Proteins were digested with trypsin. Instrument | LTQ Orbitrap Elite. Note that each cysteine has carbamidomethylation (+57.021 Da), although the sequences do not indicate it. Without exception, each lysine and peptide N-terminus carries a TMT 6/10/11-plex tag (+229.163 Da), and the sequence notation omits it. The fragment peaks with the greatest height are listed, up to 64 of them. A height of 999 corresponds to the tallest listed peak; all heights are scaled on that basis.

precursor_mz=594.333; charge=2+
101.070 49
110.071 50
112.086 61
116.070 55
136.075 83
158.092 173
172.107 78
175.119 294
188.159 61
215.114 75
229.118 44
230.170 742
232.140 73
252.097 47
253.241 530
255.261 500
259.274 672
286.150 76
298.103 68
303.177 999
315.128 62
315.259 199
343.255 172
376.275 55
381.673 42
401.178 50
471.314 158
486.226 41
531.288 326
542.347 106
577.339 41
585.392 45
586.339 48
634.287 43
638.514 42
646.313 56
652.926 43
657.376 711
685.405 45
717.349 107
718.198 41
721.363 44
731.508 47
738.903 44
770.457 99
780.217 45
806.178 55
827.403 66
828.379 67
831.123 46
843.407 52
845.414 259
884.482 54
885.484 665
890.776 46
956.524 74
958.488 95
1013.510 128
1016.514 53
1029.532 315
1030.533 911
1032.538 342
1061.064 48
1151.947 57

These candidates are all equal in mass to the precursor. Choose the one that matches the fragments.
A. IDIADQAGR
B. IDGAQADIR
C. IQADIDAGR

(C)
How many b and y ions does each candidate match? 7 for A, 4 for B and 14 for C.

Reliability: firm
Fragment annotation:
m/z 175.119: y1
m/z 232.140: y2
m/z 303.177: y3
m/z 531.288: y5
m/z 646.313: y6
m/z 717.349: y7
m/z 845.414: y8
m/z 343.255: b1
m/z 471.314: b2
m/z 542.347: b3
m/z 657.376: b4
m/z 770.457: b5
m/z 885.484: b6
m/z 956.524: b7
m/z 158.092: y1-NH3
m/z 215.114: y2-NH3
m/z 286.150: y3-NH3
m/z 401.178: y4-NH3
m/z 827.403: y8-H2O
m/z 828.379: y8-NH3
m/z 315.259: a1
m/z 229.118: int. DI
m/z 315.128: int. QAD
m/z 101.070: imm Q
m/z 112.086: imm R-NH3
m/z 230.170: intact tag